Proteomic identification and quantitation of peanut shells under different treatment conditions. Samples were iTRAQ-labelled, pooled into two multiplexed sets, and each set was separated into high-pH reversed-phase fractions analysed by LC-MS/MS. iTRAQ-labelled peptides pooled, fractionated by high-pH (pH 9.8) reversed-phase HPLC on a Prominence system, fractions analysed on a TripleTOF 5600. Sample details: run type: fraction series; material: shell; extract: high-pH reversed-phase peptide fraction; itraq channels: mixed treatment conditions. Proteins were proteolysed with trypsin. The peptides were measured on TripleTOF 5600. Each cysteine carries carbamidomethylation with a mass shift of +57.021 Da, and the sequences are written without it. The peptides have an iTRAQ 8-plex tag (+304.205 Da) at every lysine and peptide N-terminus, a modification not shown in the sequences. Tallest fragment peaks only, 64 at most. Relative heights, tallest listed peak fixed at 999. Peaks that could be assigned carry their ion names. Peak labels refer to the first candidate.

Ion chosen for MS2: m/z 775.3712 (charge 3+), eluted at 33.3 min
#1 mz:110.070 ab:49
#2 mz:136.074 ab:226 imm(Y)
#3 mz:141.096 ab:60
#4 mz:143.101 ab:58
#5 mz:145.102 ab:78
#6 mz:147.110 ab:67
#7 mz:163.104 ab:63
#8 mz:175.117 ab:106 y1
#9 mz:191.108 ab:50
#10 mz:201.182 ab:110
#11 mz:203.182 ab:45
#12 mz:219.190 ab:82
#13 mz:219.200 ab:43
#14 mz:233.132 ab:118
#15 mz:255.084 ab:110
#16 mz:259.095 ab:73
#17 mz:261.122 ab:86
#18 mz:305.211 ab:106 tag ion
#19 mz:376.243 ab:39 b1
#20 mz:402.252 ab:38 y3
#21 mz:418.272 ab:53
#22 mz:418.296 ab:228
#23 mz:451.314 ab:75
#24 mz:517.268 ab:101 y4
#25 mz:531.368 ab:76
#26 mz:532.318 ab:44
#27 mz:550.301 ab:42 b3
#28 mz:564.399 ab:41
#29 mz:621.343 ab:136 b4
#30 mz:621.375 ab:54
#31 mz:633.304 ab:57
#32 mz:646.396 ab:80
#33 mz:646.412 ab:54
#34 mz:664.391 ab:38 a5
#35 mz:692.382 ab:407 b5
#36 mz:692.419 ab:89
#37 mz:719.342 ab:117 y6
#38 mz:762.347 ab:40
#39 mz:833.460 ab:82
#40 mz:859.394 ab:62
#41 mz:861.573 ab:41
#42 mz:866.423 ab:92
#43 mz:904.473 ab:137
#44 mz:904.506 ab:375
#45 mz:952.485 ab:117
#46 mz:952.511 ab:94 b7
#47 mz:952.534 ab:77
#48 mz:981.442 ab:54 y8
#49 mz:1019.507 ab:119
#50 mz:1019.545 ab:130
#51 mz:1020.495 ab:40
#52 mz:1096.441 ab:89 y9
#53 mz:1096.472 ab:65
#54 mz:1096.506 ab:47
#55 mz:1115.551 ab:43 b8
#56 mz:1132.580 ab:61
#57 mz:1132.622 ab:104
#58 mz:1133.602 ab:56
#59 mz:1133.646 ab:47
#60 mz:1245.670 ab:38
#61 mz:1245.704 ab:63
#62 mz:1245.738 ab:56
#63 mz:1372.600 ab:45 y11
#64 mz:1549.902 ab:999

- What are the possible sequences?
  ASSAAPYYLDDFSDDINR 0.99

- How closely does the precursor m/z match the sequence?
  The theoretical value, m/z 775.3710, yields a relative error of +0.3 ppm.

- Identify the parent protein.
  Patatin (Ahy_B04g069419, A0A444ZCK0), residues 749 to 766; the same sequence is also encoded elsewhere (other genes: 1).

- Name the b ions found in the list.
  b1, b3, b4, b5, b7 and b8.